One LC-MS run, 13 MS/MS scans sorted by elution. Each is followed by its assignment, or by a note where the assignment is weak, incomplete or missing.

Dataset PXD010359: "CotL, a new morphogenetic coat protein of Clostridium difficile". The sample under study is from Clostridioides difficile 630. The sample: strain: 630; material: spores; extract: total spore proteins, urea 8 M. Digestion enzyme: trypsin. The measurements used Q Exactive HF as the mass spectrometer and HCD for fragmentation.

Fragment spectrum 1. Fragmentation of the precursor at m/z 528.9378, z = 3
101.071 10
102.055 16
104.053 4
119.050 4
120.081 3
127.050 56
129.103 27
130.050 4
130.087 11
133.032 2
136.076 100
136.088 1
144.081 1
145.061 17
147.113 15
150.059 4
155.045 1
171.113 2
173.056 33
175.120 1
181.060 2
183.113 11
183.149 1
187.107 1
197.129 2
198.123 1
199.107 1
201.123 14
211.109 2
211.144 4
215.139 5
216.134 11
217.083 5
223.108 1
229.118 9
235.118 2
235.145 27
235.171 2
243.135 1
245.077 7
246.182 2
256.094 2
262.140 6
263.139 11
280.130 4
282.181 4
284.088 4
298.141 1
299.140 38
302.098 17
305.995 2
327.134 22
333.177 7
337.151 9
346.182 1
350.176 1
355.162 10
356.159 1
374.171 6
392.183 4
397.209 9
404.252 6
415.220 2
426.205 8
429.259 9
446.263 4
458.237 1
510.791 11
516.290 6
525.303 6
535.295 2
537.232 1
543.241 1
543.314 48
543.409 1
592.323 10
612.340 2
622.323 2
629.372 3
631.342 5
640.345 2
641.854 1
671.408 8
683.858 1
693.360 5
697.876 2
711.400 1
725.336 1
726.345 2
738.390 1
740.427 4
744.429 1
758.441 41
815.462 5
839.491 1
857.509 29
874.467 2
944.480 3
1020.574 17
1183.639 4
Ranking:
1) GDEVYYVSKPLADK picked at isotope +1, 0.99
Observed mass: 1583.792 Da (M+1 peak)
Assignments:
Imm-Y: 136.076
y5: 543.314
y7: 758.441
int. YY-CO: 299.140
b2: 173.056
y8: 857.509
y1-H2O: 129.103
int. VY-CO: 235.145
int. YY: 327.134
b3: 302.098
y9: 1020.574
a2: 145.061
Imm-E: 102.055
y1: 147.113
int. EV-CO: 201.123
int. VY: 263.139
int. SK: 216.134
y9++: 510.791
y1-NH3: 130.087
y10++: 592.323
int. PLAD: 397.209
y8++: 429.259
int. EV: 229.118
y6: 671.408
int. VYY: 426.205
y3: 333.177
int. DE: 245.077
y5-H2O: 525.303
int. EVY-H2O: 374.171
y2: 262.140
int. DE-CO: 217.083
y7-H2O: 740.427
int. PL: 211.144
y4: 446.263
int. PLA: 282.181
y10: 1183.639
int. EVY: 392.183
b3-H2O: 284.088
int. EV-H2O: 211.109
int. PL-CO: 183.149
y11++: 641.854
int. SK-H2O: 198.123
b2-H2O: 155.045
int. VS: 187.107

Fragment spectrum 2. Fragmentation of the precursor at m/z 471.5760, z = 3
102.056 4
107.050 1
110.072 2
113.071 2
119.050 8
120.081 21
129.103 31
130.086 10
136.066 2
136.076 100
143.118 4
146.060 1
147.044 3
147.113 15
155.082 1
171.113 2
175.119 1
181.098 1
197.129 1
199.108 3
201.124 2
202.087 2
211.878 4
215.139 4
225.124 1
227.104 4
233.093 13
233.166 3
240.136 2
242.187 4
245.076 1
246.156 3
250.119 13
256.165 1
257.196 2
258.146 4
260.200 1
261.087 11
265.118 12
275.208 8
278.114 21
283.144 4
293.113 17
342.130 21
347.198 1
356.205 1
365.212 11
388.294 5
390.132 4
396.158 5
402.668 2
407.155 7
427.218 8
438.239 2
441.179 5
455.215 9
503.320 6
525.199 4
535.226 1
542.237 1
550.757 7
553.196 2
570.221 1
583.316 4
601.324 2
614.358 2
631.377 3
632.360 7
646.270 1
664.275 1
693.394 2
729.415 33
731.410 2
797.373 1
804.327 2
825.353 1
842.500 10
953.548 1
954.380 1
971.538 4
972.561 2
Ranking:
1) YNYELPEDIKK picked at isotope +1, 0.99
Observed mass: 1411.706 Da (M+1 peak)
Assignments:
Imm-Y: 136.076
y6: 729.415
y1-H2O: 129.103
b2: 278.114
int. PED: 342.130
int. YE: 293.113
y1: 147.113
a2: 250.119
int. YE-CO: 265.118
y6++: 365.212
b2-NH3: 261.087
y1-NH3: 130.086
y7: 842.500
int. LPED: 455.215
y2: 275.208
int. NYE: 407.155
y5: 632.360
y4: 503.320
y3: 388.294
b3: 441.179
Imm-E: 102.056
y8: 971.538
int. PE: 227.104
int. IK: 242.187
int. PE-CO: 199.108
y5-H2O: 614.358
y2-H2O: 257.196
b4-NH3: 553.196
b4: 570.221
int. ED: 245.076
y6-H2O++: 356.205

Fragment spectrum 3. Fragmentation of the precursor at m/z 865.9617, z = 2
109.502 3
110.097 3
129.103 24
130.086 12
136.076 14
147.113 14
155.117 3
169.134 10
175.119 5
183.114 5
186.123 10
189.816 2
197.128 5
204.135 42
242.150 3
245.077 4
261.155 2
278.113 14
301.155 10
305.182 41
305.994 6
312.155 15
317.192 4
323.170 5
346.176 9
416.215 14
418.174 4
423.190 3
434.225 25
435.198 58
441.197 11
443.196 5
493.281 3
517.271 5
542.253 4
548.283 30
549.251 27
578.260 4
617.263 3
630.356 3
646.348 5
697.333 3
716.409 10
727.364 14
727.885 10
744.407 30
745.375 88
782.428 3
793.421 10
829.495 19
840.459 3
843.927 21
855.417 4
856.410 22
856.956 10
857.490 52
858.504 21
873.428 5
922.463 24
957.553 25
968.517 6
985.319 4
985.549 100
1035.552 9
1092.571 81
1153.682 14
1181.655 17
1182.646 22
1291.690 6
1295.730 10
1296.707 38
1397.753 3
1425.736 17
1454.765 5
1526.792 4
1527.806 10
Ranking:
1) RYDLPVIQPVDETGK picked at isotope +1, 0.99
Observed mass: 1729.909 Da (M+1 peak)
Assignments:
b8: 985.549
y7: 745.375
b3: 435.198
b7: 857.490
y2: 204.135
y3: 305.182
b11: 1296.707
b6: 744.407
b4: 548.283
y5: 549.251
a8: 957.553
y4: 434.225
y1-H2O: 129.103
y8-NH3: 856.410
y11: 1182.646
a7: 829.495
b10: 1181.655
b12: 1425.736
int. PVD: 312.155
y4-H2O: 416.215
y1: 147.113
a10: 1153.682
Imm-Y: 136.076
y1-NH3: 130.086
int. PVDE: 441.197
y12: 1295.730
a6: 716.409
y2-H2O: 186.123
b13 isotope: 1527.806
int. PV-CO: 169.134
prec-NH3++: 856.956
b8-NH3: 968.517
y8: 873.428
int. PV: 197.128
int. DE: 245.077
b13: 1526.792
b3-NH3: 418.174
y8-H2O: 855.417
a12: 1397.753
b7-NH3: 840.459
int. IQ: 242.150
b8++: 493.281

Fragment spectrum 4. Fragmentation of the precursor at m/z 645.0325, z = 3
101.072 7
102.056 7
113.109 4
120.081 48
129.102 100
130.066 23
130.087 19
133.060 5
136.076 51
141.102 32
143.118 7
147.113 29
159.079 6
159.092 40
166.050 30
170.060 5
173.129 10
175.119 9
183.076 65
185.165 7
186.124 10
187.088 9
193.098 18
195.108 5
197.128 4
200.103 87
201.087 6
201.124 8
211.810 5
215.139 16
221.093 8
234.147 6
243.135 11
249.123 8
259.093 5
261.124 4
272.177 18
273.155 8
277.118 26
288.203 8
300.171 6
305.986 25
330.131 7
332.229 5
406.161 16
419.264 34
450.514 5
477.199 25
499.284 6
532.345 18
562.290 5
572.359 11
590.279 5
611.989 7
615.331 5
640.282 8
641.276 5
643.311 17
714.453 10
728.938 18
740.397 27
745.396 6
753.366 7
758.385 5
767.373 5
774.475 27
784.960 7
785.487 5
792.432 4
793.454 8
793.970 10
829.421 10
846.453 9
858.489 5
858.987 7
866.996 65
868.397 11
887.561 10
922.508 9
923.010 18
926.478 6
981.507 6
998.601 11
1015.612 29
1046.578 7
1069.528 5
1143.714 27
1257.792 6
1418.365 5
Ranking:
1) AQFEEAIKQLEIISGKK picked at isotope +1, 0.99
Observed mass: 1932.076 Da (M+1 peak)
Assignments:
y1-H2O: 129.102
b2: 200.103
b2-NH3: 183.076
y15++: 866.996
Imm-F: 120.081
y4: 419.264
y1: 147.113
y9: 1015.612
y7: 774.475
y10: 1143.714
int. FEEA: 477.199
y1-NH3: 130.087
y13++: 728.938
y5: 532.345
y16-NH3++ isotope: 923.010
int. FEE: 406.161
y10++: 572.359
y9-NH3: 998.601
y8: 887.561
y16-NH3++: 922.508
y14++: 793.454
int. SGK: 273.155
int. EEA: 330.131
y15-NH3++ isotope: 858.987
Imm-E: 102.056
y14-NH3++: 784.960
Imm-Q: 101.072
int. KQLE: 499.284
y15-NH3++: 858.489
y3: 332.229
b14-NH3++: 792.432

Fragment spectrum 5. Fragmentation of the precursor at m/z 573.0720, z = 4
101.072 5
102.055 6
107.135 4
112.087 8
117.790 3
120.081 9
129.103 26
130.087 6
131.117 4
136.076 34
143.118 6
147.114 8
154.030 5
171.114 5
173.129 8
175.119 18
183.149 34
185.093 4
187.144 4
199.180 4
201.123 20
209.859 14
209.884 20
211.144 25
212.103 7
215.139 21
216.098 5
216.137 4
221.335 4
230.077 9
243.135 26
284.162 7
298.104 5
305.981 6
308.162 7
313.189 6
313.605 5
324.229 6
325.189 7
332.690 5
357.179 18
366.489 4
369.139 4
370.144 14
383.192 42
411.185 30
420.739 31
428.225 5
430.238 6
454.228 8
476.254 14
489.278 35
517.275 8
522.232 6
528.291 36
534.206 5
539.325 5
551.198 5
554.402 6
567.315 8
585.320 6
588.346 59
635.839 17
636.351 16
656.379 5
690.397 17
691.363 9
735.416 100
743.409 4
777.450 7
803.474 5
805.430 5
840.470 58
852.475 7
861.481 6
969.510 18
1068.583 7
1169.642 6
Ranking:
1) IENPLPLLQTTVEPSKPQQR picked at isotope +1, 0.99
Observed mass: 2288.259 Da (M+1 peak)
Assignments:
y7: 840.470
y4: 528.291
y7++: 420.739
b2: 243.135
a2: 215.139
b3: 357.179
y8: 969.510
y1: 175.119
y11++: 635.839
y8-H2O++: 476.254
y12-NH3++: 691.363
b5: 567.315
Imm-R-NH3: 112.087
b4: 454.228
int. NPL: 325.189
y9: 1068.583
y15-H2O++: 852.475
b7: 777.450
y15++: 861.481
y10++: 585.320
int. PSK: 313.189
y10: 1169.642
int. LPL: 324.229
Imm-E: 102.055
y5: 656.379
Imm-Q: 101.072
y6: 743.409

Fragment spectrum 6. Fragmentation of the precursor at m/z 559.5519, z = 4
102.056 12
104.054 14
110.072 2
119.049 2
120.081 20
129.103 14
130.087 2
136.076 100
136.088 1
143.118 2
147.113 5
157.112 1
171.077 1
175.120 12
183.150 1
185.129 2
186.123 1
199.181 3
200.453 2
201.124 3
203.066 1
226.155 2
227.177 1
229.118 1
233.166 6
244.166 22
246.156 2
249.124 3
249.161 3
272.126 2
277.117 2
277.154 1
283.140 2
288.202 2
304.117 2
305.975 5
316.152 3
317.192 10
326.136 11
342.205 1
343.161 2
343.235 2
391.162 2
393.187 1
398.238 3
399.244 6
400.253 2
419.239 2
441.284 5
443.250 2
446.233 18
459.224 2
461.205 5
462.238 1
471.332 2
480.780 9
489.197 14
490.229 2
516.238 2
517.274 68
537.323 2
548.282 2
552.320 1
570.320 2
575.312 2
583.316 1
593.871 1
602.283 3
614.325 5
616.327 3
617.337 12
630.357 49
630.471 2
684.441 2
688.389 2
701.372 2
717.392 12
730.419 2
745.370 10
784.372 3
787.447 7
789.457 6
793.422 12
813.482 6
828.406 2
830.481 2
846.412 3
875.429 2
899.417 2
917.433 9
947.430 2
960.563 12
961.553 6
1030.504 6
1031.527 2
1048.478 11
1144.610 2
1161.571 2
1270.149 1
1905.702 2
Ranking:
1) MGIRGTETSDLIFENVKVPK picked at isotope +1, 0.99
Observed mass: 2234.178 Da (M+1 peak)
Assignments:
y2: 244.166
Imm-F: 120.081
y1-H2O: 129.103
Imm-M: 104.054
Imm-E: 102.056
y8: 960.563
b10: 1048.478
b7: 745.370
y8++: 480.780
y7: 813.482
y1: 147.113
int. NVKV: 441.284
y7-H2O++: 398.238
b8: 846.412
int. SDL: 316.152
b6: 616.327
y9++: 537.323
y3: 343.235
y2-H2O: 226.155
int. FENV: 490.229
int. TSD: 304.117
b8-H2O: 828.406
y6: 684.441
int. ENV: 343.161
b11: 1161.571
y4: 471.332
y1-NH3: 130.087
int. FEN: 391.162
int. DLI: 342.205
y10++: 593.871

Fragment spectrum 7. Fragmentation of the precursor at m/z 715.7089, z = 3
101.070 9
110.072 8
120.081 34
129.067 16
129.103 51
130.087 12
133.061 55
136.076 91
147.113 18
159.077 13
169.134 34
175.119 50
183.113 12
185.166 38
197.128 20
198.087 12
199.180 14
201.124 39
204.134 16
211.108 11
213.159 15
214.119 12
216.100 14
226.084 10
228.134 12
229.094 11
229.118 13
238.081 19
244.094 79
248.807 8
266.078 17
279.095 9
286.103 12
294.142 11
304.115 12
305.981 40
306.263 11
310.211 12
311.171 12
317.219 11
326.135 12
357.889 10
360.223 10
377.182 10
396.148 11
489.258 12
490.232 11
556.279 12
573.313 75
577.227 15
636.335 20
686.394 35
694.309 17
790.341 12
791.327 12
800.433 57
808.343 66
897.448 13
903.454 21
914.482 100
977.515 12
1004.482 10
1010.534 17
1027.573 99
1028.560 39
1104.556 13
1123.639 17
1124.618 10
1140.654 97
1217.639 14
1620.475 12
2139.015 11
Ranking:
1) N[+0.9840]QSTYVNPVILNNINNAVR picked at isotope +1, 0.80
2) NQ[+0.9840]STYVNPVILNNINNAVR picked at isotope +1, 0.10
Observed mass: 2144.105 Da (M+1 peak)
Assignments (top candidate):
y8: 914.482
y9: 1027.573
y10: 1140.654
Imm-Y: 136.076
b2: 244.094
y5: 573.313
b7: 808.343
y7: 800.433
y1: 175.119
int. VI-CO: 185.166
y6: 686.394
int. PV-CO: 169.134
int. PV: 197.128
y9-NH3: 1010.534
b6: 694.309
y10-NH3: 1123.639
int. VI: 213.159
b5-H2O: 577.227
a2: 216.100
y8-NH3: 897.448
y5-NH3: 556.279
int. VNP: 311.171
int. VN: 214.119
b7-H2O: 790.341
b7-NH3: 791.327
int. PVI: 310.211
int. LN: 228.134
int. NN: 229.094
b2-H2O: 226.084
b9: 1004.482
int. YVN: 377.182
Imm-Q: 101.070

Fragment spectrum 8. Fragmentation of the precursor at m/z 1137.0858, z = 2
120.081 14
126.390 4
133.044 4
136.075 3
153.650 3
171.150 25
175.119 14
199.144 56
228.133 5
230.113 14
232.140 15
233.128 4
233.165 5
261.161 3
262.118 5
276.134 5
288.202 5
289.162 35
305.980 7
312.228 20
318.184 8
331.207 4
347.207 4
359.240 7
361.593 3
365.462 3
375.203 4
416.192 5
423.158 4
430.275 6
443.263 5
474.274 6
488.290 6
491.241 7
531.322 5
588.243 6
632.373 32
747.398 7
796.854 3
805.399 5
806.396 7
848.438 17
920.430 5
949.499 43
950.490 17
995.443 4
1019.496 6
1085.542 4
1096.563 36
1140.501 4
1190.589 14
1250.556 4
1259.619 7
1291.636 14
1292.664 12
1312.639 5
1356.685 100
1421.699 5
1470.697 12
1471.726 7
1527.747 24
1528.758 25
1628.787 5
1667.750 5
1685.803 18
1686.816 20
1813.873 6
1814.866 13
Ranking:
1) VVIFGAGTGNPYFTTDTTAALR picked at isotope +1, 0.99
Observed mass: 2272.157 Da (M+1 peak)
Assignments:
y12: 1356.685
b2: 199.144
y9: 949.499
y10: 1096.563
y6: 632.373
y14 isotope: 1528.758
a2: 171.150
y14: 1527.747
b3: 312.228
y16 isotope: 1686.816
y16: 1685.803
y8: 848.438
Imm-F: 120.081
int. AGT: 230.113
y1: 175.119
y18 isotope: 1814.866
y13: 1470.697
y7: 747.398
y11: 1259.619
y3: 359.240
y15-NH3++: 806.396
y4: 430.275
y18: 1813.873
y2: 288.202
int. FGA: 276.134
y5: 531.322
y15: 1628.787
int. IF-CO: 233.165
Imm-Y: 136.075
int. IF: 261.161

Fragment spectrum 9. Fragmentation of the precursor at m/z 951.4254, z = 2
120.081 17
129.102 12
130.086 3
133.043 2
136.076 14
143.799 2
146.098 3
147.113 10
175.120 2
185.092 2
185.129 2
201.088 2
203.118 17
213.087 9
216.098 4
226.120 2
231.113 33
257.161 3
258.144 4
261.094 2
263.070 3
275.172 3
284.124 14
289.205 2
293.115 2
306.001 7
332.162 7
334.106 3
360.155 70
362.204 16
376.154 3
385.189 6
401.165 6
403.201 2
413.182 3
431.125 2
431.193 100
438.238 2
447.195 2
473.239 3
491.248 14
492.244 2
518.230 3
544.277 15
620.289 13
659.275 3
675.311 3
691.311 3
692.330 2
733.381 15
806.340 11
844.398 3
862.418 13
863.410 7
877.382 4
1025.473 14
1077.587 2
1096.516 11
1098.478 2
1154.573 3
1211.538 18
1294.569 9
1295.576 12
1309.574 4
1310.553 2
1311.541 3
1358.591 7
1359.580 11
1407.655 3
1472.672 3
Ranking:
1) [+26.0157]-FGEALM[+15.9949]DAYELEESQK, 0.90
Observed mass: 1900.836 Da
Assignments:
b4: 431.193
b3: 360.155
b2: 231.113
y10: 1211.538
Imm-F: 120.081
a2: 203.118
y3: 362.204
y6: 733.381
b5: 544.277
y4: 491.248
Imm-Y: 136.076
y8: 1025.473
y5: 620.289
y7: 862.418
y1-H2O: 129.102
y9: 1096.516
b7: 806.340
y1: 147.113
a3: 332.162
y11: 1358.591
y2-NH3: 258.144
b8: 877.382
int. SQ: 216.098
int. M[+15.9949]D: 263.070
y1-NH3: 130.086
b6: 691.311
b4-H2O: 413.182
y2: 275.172
y2-H2O: 257.161
y4-H2O: 473.239
int. M[+15.9949]DA: 334.106
a1: 146.098
y7-H2O: 844.398
int. LM[+15.9949]D: 376.154
a4: 403.201
int. EA: 201.088
int. ALM[+15.9949]D: 447.195
int. AL: 185.129
int. YE: 293.115

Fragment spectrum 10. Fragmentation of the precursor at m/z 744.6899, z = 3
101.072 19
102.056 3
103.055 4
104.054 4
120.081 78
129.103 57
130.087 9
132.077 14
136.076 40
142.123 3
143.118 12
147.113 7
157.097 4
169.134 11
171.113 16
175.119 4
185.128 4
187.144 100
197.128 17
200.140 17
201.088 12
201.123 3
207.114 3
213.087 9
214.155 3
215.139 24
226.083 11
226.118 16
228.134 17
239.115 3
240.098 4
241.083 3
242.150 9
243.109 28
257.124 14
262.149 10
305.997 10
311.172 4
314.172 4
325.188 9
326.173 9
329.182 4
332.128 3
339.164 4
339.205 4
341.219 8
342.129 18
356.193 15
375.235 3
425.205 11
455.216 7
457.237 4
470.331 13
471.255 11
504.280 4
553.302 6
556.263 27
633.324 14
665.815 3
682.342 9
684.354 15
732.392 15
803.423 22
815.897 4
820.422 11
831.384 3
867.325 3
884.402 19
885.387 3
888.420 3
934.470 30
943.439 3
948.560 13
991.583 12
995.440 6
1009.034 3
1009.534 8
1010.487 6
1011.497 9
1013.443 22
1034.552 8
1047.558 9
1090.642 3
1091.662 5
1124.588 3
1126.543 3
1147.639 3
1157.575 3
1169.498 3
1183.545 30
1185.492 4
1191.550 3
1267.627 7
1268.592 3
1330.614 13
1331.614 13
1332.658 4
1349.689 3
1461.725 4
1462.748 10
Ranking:
1) TLNQLAEMFGIESDEKYDK picked at isotope +1, 0.99
Observed mass: 2231.048 Da (M+1 peak)
Assignments:
a2: 187.144
Imm-F: 120.081
y1-H2O: 129.103
Imm-Y: 136.076
y10: 1183.545
b2: 215.139
y8: 1013.443
y7: 884.402
Imm-Q: 101.072
b2-H2O: 197.128
int. LNQ: 356.193
y11 isotope: 1331.614
y11: 1330.614
y3: 425.205
y5: 682.342
y1-NH3: 130.087
y1: 147.113
y8-H2O: 995.440
y4: 553.302
Imm-M: 104.054
int. LAE: 314.172
b4: 457.237
b3: 329.182
b3-H2O: 311.172
y9: 1126.543
Imm-E: 102.056
int. AEM: 332.128
y11++: 665.815
y16-NH3++: 943.439
y14++: 831.384

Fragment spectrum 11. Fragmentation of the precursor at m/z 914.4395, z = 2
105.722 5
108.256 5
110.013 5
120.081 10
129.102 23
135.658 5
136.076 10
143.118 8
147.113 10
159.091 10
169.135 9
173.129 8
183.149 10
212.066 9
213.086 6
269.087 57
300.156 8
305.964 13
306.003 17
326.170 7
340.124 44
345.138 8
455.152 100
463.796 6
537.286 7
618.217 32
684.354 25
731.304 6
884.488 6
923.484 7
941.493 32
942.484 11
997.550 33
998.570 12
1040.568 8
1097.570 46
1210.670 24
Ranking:
1) ND[-18.0106]GADYLGVGSIFTTSTK, 0.85
Observed mass: 1826.864 Da
Assignments:
b5: 455.152
b3: 269.087
y11: 1097.570
b4: 340.124
b6: 618.217
y9: 941.493
y6: 684.354
y12: 1210.670
y1-H2O: 129.102
y1: 147.113
Imm-Y: 136.076
Imm-F: 120.081
b2: 212.066
y10: 1040.568
y5: 537.286
y9-H2O: 923.484
y8: 884.488
b7: 731.304

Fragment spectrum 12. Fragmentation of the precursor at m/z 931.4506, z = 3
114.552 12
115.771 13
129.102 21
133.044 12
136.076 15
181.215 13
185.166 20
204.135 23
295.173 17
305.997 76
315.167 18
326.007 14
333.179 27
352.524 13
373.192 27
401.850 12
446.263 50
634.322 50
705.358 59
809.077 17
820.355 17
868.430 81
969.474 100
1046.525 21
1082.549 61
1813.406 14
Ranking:
1) VIC[+57.0215]AGFGGQGVMSM[+15.9949]GQLLTYAGMLEGK picked at isotope +1, 0.60
2) VIC[+57.0215]AGFGGQGVM[+15.9949]SMGQLLTYAGMLEGK picked at isotope +1, 0.30
Observed mass: 2791.330 Da (M+1 peak)
Assignments (top candidate):
y9: 969.474
y8: 868.430
y10: 1082.549
y7: 705.358
y4: 446.263
y6: 634.322
y3: 333.179
b3: 373.192
y2: 204.135
y1-H2O: 129.102
b11: 1046.525
a2: 185.166
y3-H2O: 315.167
Imm-Y: 136.076
Imm-C(cam): 133.044

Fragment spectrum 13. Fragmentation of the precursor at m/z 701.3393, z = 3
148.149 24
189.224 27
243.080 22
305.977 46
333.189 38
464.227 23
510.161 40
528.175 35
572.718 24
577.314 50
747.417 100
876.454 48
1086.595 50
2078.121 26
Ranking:
1) C[+57.0215]VDTSM[+15.9949]GFTPLEGLIMGTR picked at isotope +1, 0.90
Observed mass: 2100.996 Da (M+1 peak)
Assignments:
y7: 747.417
y5: 577.314
y10: 1086.595
y8: 876.454
y3: 333.189
y4: 464.227